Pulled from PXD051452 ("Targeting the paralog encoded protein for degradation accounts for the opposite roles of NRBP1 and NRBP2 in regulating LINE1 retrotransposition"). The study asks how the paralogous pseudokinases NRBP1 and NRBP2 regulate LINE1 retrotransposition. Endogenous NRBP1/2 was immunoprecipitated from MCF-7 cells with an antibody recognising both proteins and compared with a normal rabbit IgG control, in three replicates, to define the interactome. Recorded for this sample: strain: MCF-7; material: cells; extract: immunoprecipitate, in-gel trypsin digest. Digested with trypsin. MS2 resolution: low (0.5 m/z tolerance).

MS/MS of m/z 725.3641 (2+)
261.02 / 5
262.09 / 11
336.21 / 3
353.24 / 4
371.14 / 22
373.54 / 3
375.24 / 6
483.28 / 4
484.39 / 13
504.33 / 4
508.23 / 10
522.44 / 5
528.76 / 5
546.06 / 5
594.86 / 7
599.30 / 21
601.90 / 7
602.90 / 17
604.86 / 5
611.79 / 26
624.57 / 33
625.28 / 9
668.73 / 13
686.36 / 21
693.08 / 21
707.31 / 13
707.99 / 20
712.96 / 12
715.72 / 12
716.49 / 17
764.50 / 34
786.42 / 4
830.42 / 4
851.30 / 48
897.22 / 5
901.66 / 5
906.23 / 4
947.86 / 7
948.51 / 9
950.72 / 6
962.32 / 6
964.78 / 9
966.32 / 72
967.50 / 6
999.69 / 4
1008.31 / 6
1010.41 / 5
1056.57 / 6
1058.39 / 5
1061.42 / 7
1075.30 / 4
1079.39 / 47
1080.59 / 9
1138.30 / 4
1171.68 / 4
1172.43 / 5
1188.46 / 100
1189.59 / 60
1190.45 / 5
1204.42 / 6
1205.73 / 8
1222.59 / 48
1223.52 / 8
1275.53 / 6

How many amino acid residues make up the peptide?
The peptide is 12 residues long.

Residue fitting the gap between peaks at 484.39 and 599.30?
Peak-to-peak difference 114.91; matches aspartate (D), residue mass 115.03.

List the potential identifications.
NIE(me)IDSPYEISR
Chance of being right: 90%
Alternatives: none in contention

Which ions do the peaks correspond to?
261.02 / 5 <none>
262.09 / 11 <y2>
336.21 / 3 <none>
353.24 / 4 <b3-H2O>
371.14 / 22 <b3>
373.54 / 3 <none>
375.24 / 6 <y3>
483.28 / 4 <none>
484.39 / 13 <b4>
504.33 / 4 <y4>
508.23 / 10 <none>
522.44 / 5 <none>
528.76 / 5 <none>
546.06 / 5 <none>
594.86 / 7 <none>
599.30 / 21 <b5>
601.90 / 7 <none>
602.90 / 17 <y10-H2O++>
604.86 / 5 <none>
611.79 / 26 <y10++>
624.57 / 33 <none>
625.28 / 9 <none>
668.73 / 13 <y11++>
686.36 / 21 <b6>
693.08 / 21 <none>
707.31 / 13 <none>
707.99 / 20 <none>
712.96 / 12 <none>
715.72 / 12 <none>
716.49 / 17 <prec-H2O++>
764.50 / 34 <y6>
786.42 / 4 <none>
830.42 / 4 <none>
851.30 / 48 <y7>
897.22 / 5 <none>
901.66 / 5 <none>
906.23 / 4 <none>
947.86 / 7 <none>
948.51 / 9 <y8-H2O>
950.72 / 6 <none>
962.32 / 6 <none>
964.78 / 9 <none>
966.32 / 72 <y8>
967.50 / 6 <y8 M+1>
999.69 / 4 <none>
1008.31 / 6 <none>
1010.41 / 5 <none>
1056.57 / 6 <none>
1058.39 / 5 <b9-NH3>
1061.42 / 7 <y9-H2O>
1075.30 / 4 <b9>
1079.39 / 47 <y9>
1080.59 / 9 <y9 M+1>
1138.30 / 4 <none>
1171.68 / 4 <none>
1172.43 / 5 <none>
1188.46 / 100 <b10>
1189.59 / 60 <b10 M+1>
1190.45 / 5 <none>
1204.42 / 6 <y10-H2O>
1205.73 / 8 <none>
1222.59 / 48 <y10>
1223.52 / 8 <y10 M+1>
1275.53 / 6 <b11>

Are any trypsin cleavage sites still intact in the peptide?
It has none.